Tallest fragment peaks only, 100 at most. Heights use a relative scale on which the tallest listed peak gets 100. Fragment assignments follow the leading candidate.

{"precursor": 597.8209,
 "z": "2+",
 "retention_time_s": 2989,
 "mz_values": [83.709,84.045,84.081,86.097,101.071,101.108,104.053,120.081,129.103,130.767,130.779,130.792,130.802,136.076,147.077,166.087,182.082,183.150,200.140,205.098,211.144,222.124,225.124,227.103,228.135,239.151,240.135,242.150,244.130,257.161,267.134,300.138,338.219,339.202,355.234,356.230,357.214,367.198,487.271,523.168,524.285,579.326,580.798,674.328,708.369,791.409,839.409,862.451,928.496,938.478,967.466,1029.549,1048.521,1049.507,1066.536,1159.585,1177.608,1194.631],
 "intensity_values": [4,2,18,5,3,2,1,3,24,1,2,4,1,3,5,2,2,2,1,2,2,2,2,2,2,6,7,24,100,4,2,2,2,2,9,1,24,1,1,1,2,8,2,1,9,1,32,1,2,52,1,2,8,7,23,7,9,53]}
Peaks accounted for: 84.045: E-18 immonium | 84.081: K-17 immonium | 101.071: Q immonium | 101.108: a1 | 104.053: M immonium | 120.081: F immonium | 166.087: y1 | 239.151: b2-18 | 240.135: b2-17 | 257.161: b2 | 267.134: y2 | 338.219: b3-18 | 339.202: b3-17 | 356.230: b3 | 487.271: b4 | 579.326: y5 | 708.369: y6 | 839.409: y7 | 938.478: y8 | 1029.549: b9 | 1048.521: y9-18 | 1049.507: y9-17 | 1066.536: y9 | 1194.631: parent
Peptide: KQVMEGRVTF
Est. probability: 0.99
Modified residues: none
Formula: C52H87N15O15S
Precursor error: +3.8 ppm
Backbone bonds with an ion: 7 of 9
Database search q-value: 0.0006
Protein match: ADP-ribosylation factor-binding protein GGA2 (GGA2, Q9UJY4)
Organism: Homo sapiens

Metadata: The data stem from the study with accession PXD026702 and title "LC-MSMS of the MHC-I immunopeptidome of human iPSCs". Sample species: Homo sapiens. The study profiles MHC class I-presented peptides of human induced pluripotent stem cells to find pluripotency-associated peptides that could serve as shared tumor-specific antigens. Three iPSC lines were analysed either untreated or after interferon gamma treatment to raise MHC-I levels, each in two technical injections. Recorded for this sample: strain: Fibro-iPSC; material: cells; treatment: interferon gamma; dose: 40 ng/mL; time: 72 hours; extract: MHC class I immunoprecipitation (W6/32). These are peptides measured without any protease digest. The mass spectrometer was Q Exactive HF.